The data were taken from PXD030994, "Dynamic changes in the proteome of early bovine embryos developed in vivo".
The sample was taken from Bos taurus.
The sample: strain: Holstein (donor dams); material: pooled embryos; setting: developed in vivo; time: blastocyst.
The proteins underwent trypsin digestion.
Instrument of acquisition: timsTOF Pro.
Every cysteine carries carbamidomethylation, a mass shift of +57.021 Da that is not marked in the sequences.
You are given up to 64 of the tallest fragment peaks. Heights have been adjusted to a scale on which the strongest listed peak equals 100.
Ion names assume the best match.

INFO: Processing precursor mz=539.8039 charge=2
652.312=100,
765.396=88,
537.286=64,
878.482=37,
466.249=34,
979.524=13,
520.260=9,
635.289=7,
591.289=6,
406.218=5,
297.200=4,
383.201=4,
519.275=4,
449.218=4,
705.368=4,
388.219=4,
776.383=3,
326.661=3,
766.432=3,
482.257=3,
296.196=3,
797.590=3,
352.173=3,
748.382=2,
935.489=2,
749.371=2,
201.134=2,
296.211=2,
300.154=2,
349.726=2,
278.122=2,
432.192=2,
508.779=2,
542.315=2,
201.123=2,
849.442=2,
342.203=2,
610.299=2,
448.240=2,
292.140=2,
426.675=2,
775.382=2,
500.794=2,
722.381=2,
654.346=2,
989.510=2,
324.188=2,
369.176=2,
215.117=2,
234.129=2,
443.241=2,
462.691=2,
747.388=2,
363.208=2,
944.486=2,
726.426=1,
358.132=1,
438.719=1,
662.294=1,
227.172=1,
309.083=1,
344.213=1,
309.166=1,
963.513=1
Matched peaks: y5 652.312, y5++ 326.661, y6 +L 765.396, y6++ 383.201, b2 +LL 227.172, y5-NH3 635.289, y6-H2O 747.388, b3-H2O 296.196, int. LS 201.123
Hits:
* LLSLWGFSR: weak, 60%
* SIILM(ox)MKAR: very weak, 5%
* something unlisted: very weak, 35%
Observed mass: 1077.593 Da